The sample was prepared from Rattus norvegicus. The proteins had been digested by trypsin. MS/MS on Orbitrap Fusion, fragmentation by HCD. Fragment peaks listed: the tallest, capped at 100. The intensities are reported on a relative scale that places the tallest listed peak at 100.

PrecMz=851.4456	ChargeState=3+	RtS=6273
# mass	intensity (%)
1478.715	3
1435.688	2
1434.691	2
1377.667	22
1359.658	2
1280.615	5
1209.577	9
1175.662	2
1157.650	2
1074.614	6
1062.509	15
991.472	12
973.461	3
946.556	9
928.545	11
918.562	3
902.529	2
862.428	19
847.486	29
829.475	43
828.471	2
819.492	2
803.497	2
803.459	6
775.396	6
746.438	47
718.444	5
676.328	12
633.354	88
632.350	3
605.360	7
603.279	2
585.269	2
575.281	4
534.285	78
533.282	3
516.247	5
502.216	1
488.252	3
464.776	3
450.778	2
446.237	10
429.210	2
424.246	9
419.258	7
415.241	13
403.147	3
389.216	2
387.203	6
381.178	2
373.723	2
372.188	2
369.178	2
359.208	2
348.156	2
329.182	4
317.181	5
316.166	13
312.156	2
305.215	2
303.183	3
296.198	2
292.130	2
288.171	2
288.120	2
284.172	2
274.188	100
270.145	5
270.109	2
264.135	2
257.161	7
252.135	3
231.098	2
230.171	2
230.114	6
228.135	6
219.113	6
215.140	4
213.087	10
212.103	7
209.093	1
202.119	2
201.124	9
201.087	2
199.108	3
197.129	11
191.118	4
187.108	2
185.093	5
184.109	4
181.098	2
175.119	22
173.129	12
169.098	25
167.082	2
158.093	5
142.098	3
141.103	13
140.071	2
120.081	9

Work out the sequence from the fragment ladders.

In neutral form, the 3+ precursor at m/z 851.4456 has a mass of 2551.315 Da.

y ladder, read from the C-terminal end, beginning with water plus a proton (19.018):
y1 175.119: +156.101 = R
y2 274.188: +99.069 = V
y3 389.216: +115.028 = D
y4 446.237: +57.021 = G
y5 575.281: +129.044 = E
y6 676.328: +101.047 = T
y7 775.396: +99.068 = V
y8 862.428: +87.032 = S
y9 991.472: +129.044 = E
y10 1062.509: +71.037 = A
y11 1209.577: +147.068 = F
y12 1280.615: +71.038 = A
y13 1377.667: +97.052 = P
y14 1478.715: +101.048 = T
Whole peptide (MH+) minus the last y ion: 1073.61 = a gap that this step does not resolve

From the N-terminus, the b series, with one proton (1.007) as its origin:
b1 419.258: +418.251 = N with the terminal +304.21
b2 534.285: +115.027 = D
b3 633.354: +99.069 = V
b4 746.438: +113.084 = L/I
b5 847.486: +101.048 = T
b6 946.556: +99.070 = V
b7 1074.614: +128.058 = Q
b8 1175.662: +101.048 = T

Answer: the peptide is (+304.21)-NDVITVQTPAFAESVTEGDVR, with calculated mass 2551.309 Da. These steps cannot tell L from I.

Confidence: 99%
Peak assignments:
mz,ion
120.081,imm F
141.103,internal PA-CO
158.093,y1-NH3
169.098,internal PA
173.129,internal TV-CO
175.119,y1
181.098,internal TP-H2O
187.108,internal SV
191.118,internal AF-CO
197.129,internal IT-H2O
199.108,internal TP
201.087,internal AE
201.124,internal TV
202.119,internal QT-CO
212.103,internal QT-H2O
213.087,internal TE-H2O
215.140,internal IT
219.113,internal AF
228.135,internal VQ
230.114,internal QT
231.098,internal TE
252.135,internal TPA-H2O
257.161,y2-NH3
270.109,internal AES-H2O
270.145,internal TPA
274.188,y2
288.120,internal AES
305.215,intact tag
316.166,internal PAF
329.182,internal TVQ
348.156,internal FAE
372.188,y3-NH3
387.203,internal PAFA
389.216,y3
403.147,internal TEGD
419.258,b1
429.210,y4-NH3
446.237,y4
516.247,internal PAFAE
534.285,b2
575.281,y5
603.279,internal PAFAES
605.360,a3
633.354,b3
676.328,y6
718.444,a4
746.438,b4
775.396,y7
819.492,a5
829.475,b5-H2O
847.486,b5
862.428,y8
918.562,a6
928.545,b6-H2O
946.556,b6
973.461,y9-H2O
991.472,y9
1062.509,y10
1074.614,b7
1157.650,b8-H2O
1175.662,b8
1209.577,y11
1280.615,y12
1359.658,y13-H2O
1377.667,y13
1478.715,y14